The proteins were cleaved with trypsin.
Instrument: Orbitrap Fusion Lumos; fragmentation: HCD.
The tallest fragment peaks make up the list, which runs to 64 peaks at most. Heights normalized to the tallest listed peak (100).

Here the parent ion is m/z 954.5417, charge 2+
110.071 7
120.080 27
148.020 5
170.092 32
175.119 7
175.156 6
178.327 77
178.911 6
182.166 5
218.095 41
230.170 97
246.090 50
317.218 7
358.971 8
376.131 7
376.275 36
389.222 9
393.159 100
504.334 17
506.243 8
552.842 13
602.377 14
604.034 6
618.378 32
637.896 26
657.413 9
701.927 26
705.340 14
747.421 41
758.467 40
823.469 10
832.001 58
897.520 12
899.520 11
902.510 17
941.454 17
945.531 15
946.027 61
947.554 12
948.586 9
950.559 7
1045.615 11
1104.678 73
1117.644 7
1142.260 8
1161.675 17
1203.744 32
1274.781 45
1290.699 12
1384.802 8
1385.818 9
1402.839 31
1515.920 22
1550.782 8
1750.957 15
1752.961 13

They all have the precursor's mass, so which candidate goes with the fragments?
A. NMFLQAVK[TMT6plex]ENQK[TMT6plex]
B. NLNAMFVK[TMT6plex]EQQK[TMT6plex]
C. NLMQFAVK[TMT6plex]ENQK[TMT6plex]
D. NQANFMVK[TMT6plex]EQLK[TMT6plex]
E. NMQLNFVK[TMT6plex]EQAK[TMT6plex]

Option A. Matching the b and y ions to the spectrum gives 21 for A, 3 for B, 13 for C, 2 for D and 4 for E.

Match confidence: 99%
Fragment assignments: 393.16 [b3], 230.17 [cleaved tag], 1104.68 [y5], 946.03 [parent-NH3++], 832.00 [y10++], 246.09 [b2], 1274.78 [y7], 218.10 [a2], 747.42 [y4], 758.47 [y9++], 376.28 [y1], 618.38 [y3], 1203.74 [y6], 1402.84 [y8], 120.08 [immonium F], 701.93 [y8++], 637.90 [y7++], 1515.92 [y9], 1161.68 [b8], 504.33 [y2], 945.53 [parent-H2O++], 602.38 [y6++], 705.34 [b6], 897.52 [y11++], 1290.70 [b9], 1385.82 [y8-NH3], 657.41 [AVK[TMT6plex]E internal], 506.24 [b4], 376.13 [b3-NH3]